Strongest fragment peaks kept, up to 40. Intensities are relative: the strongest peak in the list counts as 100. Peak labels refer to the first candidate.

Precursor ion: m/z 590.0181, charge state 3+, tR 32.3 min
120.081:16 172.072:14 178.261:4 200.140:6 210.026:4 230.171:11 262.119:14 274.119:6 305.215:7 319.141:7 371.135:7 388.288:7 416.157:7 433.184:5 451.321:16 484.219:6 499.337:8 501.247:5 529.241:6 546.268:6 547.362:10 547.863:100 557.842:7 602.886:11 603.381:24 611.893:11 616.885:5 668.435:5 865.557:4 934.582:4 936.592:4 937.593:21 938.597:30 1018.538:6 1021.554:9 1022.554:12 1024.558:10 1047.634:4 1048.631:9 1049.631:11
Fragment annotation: 451.321 y1 +K[TMTpro] | 499.337 y3^2 +NK[TMTpro] | 547.863 y4^2 +P | 611.893 y5^2 +Q | 668.435 y6^2 +I | 172.072 b2 +GN | 319.141 b3 +F | 433.184 b4 +N | 546.268 b5 +I | 603.381 y5-NH3^2 | 416.157 b4-NH3 | 529.241 b5-NH3 | 262.119 internal-NF | 120.081 F immonium | 305.215 intact tag
Candidate: GNFNIQPNK[TMTpro]K[TMTpro] [almost certain]
Modifications: a TMTpro tag on K9 and a TMTpro tag on K10
Chemical formula: C67[13C]14H132N18[15N]4O21
Theoretical neutral mass: 1767.0288 Da
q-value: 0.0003
Observed mass: 1767.032 Da
Order not fixed by the main ion series: G1-N2, N8-K9

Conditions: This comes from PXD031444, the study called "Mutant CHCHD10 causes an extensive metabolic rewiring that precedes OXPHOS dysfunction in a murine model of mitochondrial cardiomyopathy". Sample species: Mus musculus. Recorded for this sample: material: heart. Digestion protease: trypsin. Spectra were recorded on Orbitrap Fusion Lumos using HCD fragmentation.